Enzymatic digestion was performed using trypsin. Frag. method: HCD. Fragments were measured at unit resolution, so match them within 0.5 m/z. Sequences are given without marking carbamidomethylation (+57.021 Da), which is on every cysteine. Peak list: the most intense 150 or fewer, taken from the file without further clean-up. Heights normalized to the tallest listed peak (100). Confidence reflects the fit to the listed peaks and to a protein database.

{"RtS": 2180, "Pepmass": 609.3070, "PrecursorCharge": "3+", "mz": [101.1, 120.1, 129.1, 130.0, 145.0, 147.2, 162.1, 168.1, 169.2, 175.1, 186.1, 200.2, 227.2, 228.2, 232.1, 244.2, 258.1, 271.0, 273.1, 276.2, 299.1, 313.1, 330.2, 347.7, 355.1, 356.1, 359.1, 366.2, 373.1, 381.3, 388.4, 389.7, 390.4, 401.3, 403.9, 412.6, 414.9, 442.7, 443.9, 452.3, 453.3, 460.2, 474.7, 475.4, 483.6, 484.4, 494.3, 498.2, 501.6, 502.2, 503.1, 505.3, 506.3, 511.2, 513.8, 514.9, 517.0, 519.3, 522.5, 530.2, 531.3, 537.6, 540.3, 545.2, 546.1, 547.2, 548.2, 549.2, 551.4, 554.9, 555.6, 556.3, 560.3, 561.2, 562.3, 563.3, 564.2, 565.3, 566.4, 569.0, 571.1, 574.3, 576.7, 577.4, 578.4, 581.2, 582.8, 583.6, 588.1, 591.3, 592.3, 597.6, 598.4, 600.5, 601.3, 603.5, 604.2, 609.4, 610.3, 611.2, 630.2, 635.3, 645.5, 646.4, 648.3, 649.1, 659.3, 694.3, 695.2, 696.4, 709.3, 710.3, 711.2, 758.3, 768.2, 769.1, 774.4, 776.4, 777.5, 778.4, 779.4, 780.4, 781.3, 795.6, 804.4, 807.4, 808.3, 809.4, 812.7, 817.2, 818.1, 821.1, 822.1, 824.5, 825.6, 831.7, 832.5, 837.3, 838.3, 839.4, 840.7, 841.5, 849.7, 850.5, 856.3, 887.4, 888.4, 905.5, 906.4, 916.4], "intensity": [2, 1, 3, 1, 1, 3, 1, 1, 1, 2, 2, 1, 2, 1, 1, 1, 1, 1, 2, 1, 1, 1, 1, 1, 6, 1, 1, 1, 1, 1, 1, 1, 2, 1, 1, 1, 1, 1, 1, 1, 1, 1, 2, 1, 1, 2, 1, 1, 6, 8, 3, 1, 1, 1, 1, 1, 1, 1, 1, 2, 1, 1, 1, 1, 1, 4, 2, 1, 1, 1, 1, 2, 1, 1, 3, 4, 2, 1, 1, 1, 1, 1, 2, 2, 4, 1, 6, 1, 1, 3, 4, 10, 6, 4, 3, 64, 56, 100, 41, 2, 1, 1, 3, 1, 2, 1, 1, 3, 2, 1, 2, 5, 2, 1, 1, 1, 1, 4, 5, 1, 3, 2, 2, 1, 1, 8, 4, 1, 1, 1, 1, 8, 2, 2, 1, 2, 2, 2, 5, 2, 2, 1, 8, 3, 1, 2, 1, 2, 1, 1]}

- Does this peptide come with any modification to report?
  No modifications to list.

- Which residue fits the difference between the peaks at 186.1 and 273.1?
  The spacing comes out at 87.0. That corresponds to serine (S), residue mass 87.0.

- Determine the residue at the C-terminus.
  The residue is lysine (K).

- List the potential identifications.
  1. QGSGARPGLPEKEENEK (0.99)

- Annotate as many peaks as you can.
  101.1 a1; 147.2 y1; 186.1 b2; 273.1 b3; 501.6 y8 2+; 519.3 y4; 603.5 p-H2O 3+; 648.3 y5; 649.1 y5 isotope; 776.4 y6; 807.4 b9-NH3; 808.3 b9-NH3 isotope; 821.1 y15 2+; 824.5 b9; 825.6 b9 isotope; 849.7 y16 2+; 905.5 y7